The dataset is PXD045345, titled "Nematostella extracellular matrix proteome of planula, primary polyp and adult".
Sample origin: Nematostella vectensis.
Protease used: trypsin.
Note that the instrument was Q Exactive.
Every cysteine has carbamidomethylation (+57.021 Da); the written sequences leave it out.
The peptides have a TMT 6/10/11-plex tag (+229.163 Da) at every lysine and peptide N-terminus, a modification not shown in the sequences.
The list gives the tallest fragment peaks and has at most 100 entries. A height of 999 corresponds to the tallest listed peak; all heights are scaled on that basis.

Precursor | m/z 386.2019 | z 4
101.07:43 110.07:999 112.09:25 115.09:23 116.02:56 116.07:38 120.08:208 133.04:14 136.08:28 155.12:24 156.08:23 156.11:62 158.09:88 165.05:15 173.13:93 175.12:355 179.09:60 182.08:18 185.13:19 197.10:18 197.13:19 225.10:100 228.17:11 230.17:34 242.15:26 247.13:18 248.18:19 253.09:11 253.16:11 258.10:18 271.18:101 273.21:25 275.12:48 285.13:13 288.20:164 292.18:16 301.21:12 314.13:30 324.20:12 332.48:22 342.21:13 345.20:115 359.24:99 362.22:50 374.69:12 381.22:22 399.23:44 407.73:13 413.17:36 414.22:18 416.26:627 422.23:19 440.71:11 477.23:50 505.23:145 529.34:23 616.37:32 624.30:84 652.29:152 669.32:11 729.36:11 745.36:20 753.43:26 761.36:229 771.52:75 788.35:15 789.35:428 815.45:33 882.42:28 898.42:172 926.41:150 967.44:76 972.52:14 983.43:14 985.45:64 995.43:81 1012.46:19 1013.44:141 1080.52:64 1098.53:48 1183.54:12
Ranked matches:
1. DCFHHSIGALR [secure, 99%]
Formula: C64[13C]4H105N20[15N]O18S
Monoisotopic mass: 1540.7772 Da
Matched intensity: 79%
Cleavages seen: 10 of 10
Observed mass: 1540.778 Da
Order not fixed by the main ion series: none
Peak assignments:
y_1 +R 175.12
y_2 +L 288.20
y_3 +A 359.24
y_4 +G 416.26
y_5 +I 529.34
y_6 +S 616.37
y_7 +H 753.43
b_1 +D 345.20
b_2 +C 505.23
b_3 +F 652.29
b_4 +H 789.35
b_5 +H 926.41
b_6 +S 1013.44
b_8 +IG 1183.54
y_1-NH3 158.09
y_2-NH3 271.18
y_3-NH3 342.21
y_4-NH3 399.23
b_6-H2O 995.43
a_2 477.23
a_3 624.30
a_4 761.36
a_5 898.42
a_6 985.45
internal-AL 185.13
internal-HS-CO 197.10
internal-HS 225.10
internal-IGA 242.15
internal-HH-CO 247.13
internal-HH 275.12
internal-FH 285.13
imm. H 110.07
imm. R-NH3 112.09
imm. F 120.08
imm. C(cam) 133.04
whole tag 230.17